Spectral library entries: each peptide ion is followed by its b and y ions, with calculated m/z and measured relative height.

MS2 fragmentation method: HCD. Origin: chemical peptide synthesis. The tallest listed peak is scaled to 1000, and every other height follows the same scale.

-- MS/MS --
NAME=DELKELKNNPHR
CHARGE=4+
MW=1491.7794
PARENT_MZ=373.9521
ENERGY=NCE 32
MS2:
156.593	40 [y2++]
175.119	700 [y1+]
205.119	490 [y3++]
245.077	340 [b2+]
262.140	20 [y4++]
293.503	170 [y7+++]
312.178	440 [y2+]
319.162	80 [y5++]
336.518	20 [y8+++]
358.161	20 [b3+]
362.193	10 [b9+++]
379.216	160 [y9+++]
383.209	430 [y6++]
409.231	1000 [y3+]
416.911	130 [y10+++]
439.751	210 [y7++]
459.925	20 [y11+++]
485.764	10 [b8++]
486.256	40 [b4+]
504.273	250 [y8++]
523.274	260 [y4+]
542.785	20 [b9++]
568.320	280 [y9++]
615.298	70 [b5+]
624.862	20 [y10++]
637.316	430 [y5+]
728.383	30 [b6+]
765.411	110 [y6+]
878.495	50 [y7+]
1007.538	20 [y8+]

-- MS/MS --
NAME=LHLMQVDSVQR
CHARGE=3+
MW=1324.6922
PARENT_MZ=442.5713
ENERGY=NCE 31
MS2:
175.119	170 [y1+]
201.627	20 [y3++]
251.150	450 [b2+]
303.178	390 [y2+]
312.170	50 [b5++]
364.234	670 [b3+]
402.246	230 [y3+]
489.278	940 [y4+]
495.275	340 [b4+]
604.305	1000 [y5+]
606.811	20 [y10++]
623.333	500 [b5+]
703.373	170 [y6+]
722.402	70 [b6+]
837.429	20 [b7+]

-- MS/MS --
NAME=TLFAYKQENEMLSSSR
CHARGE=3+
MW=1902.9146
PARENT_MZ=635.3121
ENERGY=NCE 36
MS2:
175.119	410 [y1+]
215.139	860 [b2+]
262.151	50 [y2+]
349.183	190 [y3+]
362.207	100 [b3+]
436.215	1000 [y4+]
549.299	960 [y5+]
654.814	290 [y11++]
680.340	600 [y6+]
736.346	110 [y12++]
809.382	300 [y7+]
845.399	110 [y14++]
923.425	490 [y8+]
1052.468	710 [y9+]
1180.526	960 [y10+]
1308.621	90 [y11+]

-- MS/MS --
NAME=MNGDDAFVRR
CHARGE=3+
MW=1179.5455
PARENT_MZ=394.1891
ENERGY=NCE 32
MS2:
175.119	430 [y1+]
215.648	20 [y3++]
246.091	30 [b2+]
289.182	70 [y4++]
324.701	1000 [y5++]
331.220	30 [y2+]
382.214	640 [y6++]
430.288	50 [y3+]
439.728	110 [y7++]
468.238	460 [y8++]
525.260	650 [y9++]
577.357	40 [y4+]
648.394	30 [y5+]
763.421	20 [y6+]

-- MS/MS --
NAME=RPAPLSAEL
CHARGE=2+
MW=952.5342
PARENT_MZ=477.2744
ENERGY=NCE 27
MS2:
132.102	380 [y1+]
211.629	20 [b4++]
254.161	80 [b2+]
261.145	90 [y2+]
311.687	40 [b6++]
325.198	80 [b3+]
332.182	30 [y3+]
347.206	70 [b7++]
411.727	120 [b8++]
419.214	20 [y4+]
422.251	10 [b4+]
535.335	250 [b5+]
622.367	410 [b6+]
629.350	30 [y6+]
693.404	1000 [b7+]
700.388	20 [y7+]
822.447	990 [b8+]

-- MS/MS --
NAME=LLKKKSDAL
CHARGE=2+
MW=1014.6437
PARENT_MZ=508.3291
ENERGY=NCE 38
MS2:
132.102	260 [y1+]
203.139	240 [y2+]
227.175	210 [b2+]
242.186	160 [b4++]
395.245	380 [y7++]
442.782	190 [b8++]
451.787	380 [y8++]
533.293	300 [y5+]
661.388	700 [y6+]
789.483	1000 [y7+]
902.567	240 [y8+]

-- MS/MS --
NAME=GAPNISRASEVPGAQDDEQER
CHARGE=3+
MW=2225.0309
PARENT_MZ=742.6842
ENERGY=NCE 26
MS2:
175.119	20 [y1+]
226.119	30 [b3+]
432.220	10 [y3+]
453.246	20 [b5+]
460.191	10 [y7++]
492.249	50 [b10++]
541.783	60 [b11++]
561.263	30 [y4+]
572.747	1000 [y10++]
590.309	40 [b12++]
622.281	50 [y11++]
654.339	30 [b14++]
676.290	50 [y5+]
791.317	80 [y6+]
887.404	40 [y16++]
919.375	70 [y7+]
943.946	20 [y17++]
983.490	180 [b10+]
990.412	30 [y8+]
1000.967	20 [y18++]
1047.434	90 [y9+]
1049.493	40 [y19++]
1082.559	300 [b11+]
1144.487	370 [y10+]

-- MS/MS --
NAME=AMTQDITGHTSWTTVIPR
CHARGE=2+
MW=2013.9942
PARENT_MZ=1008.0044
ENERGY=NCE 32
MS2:
175.119	110 [y1+]
203.085	110 [b2+]
272.172	470 [y2+]
304.133	60 [b3+]
385.256	260 [y3+]
484.324	40 [y4+]
547.218	220 [b5+]
585.372	130 [y5+]
599.322	60 [y10++]
660.302	40 [b6+]
678.357	50 [y12++]
686.420	180 [y6+]
734.899	120 [y13++]
761.350	40 [b7+]
792.412	130 [y14++]
856.442	80 [y15++]
872.499	180 [y7+]
906.966	280 [y16++]
955.430	130 [b9+]
959.531	380 [y8+]
1056.478	100 [b10+]
1060.579	590 [y9+]
1143.510	40 [b11+]
1197.637	430 [y10+]
1254.659	690 [y11+]
1329.589	60 [b12+]
1355.707	1000 [y12+]
1468.791	240 [y13+]
1583.818	250 [y14+]
1630.753	50 [b15+]
1711.876	80 [y15+]
1743.837	60 [b16+]